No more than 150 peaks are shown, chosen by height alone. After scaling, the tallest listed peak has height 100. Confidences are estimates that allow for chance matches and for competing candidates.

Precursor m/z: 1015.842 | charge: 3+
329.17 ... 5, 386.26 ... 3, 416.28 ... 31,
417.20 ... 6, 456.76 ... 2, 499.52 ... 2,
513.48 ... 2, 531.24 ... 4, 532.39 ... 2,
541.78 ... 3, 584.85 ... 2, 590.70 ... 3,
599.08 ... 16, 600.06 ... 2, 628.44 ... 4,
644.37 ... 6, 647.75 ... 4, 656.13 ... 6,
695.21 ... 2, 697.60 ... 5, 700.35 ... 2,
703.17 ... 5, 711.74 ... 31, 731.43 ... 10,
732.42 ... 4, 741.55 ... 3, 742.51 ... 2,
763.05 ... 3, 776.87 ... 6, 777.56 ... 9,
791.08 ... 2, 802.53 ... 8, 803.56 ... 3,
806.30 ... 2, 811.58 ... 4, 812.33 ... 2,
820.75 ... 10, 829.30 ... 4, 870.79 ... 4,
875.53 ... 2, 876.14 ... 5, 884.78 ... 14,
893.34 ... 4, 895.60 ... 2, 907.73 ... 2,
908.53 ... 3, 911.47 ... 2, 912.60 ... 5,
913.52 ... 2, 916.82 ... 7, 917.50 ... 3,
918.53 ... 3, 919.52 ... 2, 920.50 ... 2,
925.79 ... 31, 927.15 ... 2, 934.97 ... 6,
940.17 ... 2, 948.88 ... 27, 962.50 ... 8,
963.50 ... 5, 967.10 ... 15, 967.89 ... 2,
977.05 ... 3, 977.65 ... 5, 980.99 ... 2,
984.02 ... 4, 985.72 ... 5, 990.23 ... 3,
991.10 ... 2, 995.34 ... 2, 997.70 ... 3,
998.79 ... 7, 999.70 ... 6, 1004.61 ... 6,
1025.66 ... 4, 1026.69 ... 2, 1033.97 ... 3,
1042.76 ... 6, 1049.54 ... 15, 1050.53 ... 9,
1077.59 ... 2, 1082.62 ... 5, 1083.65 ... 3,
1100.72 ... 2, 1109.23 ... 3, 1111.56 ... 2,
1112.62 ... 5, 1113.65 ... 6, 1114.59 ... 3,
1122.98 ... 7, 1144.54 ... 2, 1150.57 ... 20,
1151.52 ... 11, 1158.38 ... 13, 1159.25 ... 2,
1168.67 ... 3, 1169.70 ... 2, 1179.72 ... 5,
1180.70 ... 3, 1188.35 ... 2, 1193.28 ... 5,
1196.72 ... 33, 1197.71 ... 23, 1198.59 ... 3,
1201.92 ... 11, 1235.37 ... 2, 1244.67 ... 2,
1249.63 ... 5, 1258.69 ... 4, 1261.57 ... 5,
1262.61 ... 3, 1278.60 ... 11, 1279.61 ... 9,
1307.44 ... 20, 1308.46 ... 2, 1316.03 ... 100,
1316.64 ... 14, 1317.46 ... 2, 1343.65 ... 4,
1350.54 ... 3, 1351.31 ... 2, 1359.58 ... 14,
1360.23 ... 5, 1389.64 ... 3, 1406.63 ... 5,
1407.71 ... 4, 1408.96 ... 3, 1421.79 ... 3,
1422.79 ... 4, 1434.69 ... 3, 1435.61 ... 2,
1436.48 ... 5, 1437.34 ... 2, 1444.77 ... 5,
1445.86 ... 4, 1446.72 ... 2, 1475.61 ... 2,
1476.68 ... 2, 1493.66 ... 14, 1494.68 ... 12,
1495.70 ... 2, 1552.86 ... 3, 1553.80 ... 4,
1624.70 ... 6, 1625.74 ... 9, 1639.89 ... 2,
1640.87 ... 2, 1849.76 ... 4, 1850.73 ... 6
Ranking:
#1 [TMT6plex]-RLELGNLGNPQMSQQTSC[Carbamidomethyl]ASLDSPGR | firm, 99%
Modifications: a TMT 6/10/11-plex tag on the N-terminus and carbamidomethylation on C18
Molecular formula: C121[13C]4H210N39[15N]O44S2
Calculated mass: 3044.4971 Da
Bonds covered: 21 of 25
Protein match: Origin recognition complex subunit 1 (ORC1, Q13415)
Species: Homo sapiens
Stretches of unproven order: G5-N6, P10-Q11, P24-R26
Fragment ions: y3 (329.17), b1 (386.26), y4 (416.28), y4 13C (417.20), b2 (499.52), y5 (531.24), y5 13C (532.39), b9^2 (599.08), b3 (628.44), y6 (644.37), b11^2 (711.74), y7 (731.43), y7 13C (732.42), b4 (741.55), b4 13C (742.51), y8 (802.53), y8 13C (803.56), b13^2 (820.75), b14^2 (884.78), b6 (912.60), b6 13C (913.52), y17^2 (925.79), b15^2 (948.88), y9 (962.50), y9 13C (963.50), b7 (1025.66), b7 13C (1026.69), b17^2 (1042.76), y10 (1049.54), y10 13C (1050.53), b8 (1082.62), b8 13C (1083.65), y11 (1150.57), y11 13C (1151.52), b19^2 (1158.38), b9-NH3 (1179.72), b9-NH3 13C (1180.70), b9 (1196.72), b9 13C (1197.71), b20^2 (1201.92), y12-NH3 (1261.57), y12-NH3 13C (1262.61), y12 (1278.60), y12 13C (1279.61), b22^2 (1316.03), b23^2 (1359.58), y13 (1406.63), b11 (1421.79), b11 13C (1422.79), y14 (1493.66), y14 13C (1494.68), b12 (1552.86), y15 (1624.70), b13 (1639.89), b13 13C (1640.87), y17 (1849.76)

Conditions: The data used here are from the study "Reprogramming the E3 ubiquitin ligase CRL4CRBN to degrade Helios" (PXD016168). Material from Homo sapiens was analysed. Experimental condition: run type: fraction series; strain: Jurkat; material: cells; health: T-cell acute lymphoblastic leukemia cell line; time: 4 hours; tmt channels: vehicle (DMSO) x3, ALV1 1 µM, ALV2 1 µM; fraction: 9. Digest: trypsin. Instrument: Orbitrap Fusion Lumos (fragmentation by CID). Fragments were measured at unit resolution, so match them within 0.5 m/z.